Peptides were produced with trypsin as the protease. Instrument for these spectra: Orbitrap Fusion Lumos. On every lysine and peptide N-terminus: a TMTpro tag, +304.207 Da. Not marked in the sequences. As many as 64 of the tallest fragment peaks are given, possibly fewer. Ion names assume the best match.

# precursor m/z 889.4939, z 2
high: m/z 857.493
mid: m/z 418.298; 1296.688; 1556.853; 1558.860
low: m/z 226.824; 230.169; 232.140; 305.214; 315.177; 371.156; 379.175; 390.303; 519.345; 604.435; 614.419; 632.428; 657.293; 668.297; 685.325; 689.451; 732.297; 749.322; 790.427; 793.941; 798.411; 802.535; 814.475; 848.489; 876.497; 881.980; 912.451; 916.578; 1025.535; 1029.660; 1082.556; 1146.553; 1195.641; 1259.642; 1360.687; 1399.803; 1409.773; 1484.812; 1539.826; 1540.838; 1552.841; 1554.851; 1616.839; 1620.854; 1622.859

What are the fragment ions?
232.14 (y2 +GR), 379.18 (y3 +M(+15.99)), 749.32 (y7), 1146.55 (y11), 1259.64 (y12 +I), 1360.69 (y13 +T), 418.30 (b1 +I), 519.35 (b2 +T), 632.43 (b3 +I), 689.45 (b4 +G), 802.54 (b5 +L), 916.58 (b6 +N), 1029.66 (b7 +L), 1399.80 (b11), 315.18 (y3-CH4SO), 685.33 (y7-CH4SO), 732.30 (y7-NH3), 798.41 (y8-CH4SO), 912.45 (y9-CH4SO), 1025.54 (y10-CH4SO), 1082.56 (y11-CH4SO), 1195.64 (y12-CH4SO), 1296.69 (y13-CH4SO), 614.42 (b3-H2O), 390.30 (a1), 604.44 (a3), 857.49 (p-CH4SO 2+), 371.16 (internal-PSGE), 305.21 (cleaved tag)

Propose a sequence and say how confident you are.
ITIGLNLPSGEM(+15.99)GR
How sure: very strong

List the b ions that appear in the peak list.
b1, b2, b3, b4, b5, b6, b7 and b11.

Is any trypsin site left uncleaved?
No missed sites.

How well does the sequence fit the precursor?
The theoretical m/z is 889.4937, which gives an error of +0.2 ppm.

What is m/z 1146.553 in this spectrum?
m/z 1146.553, ion y11, the last 11 residues (GLNLPSGEMGR), charge 1+.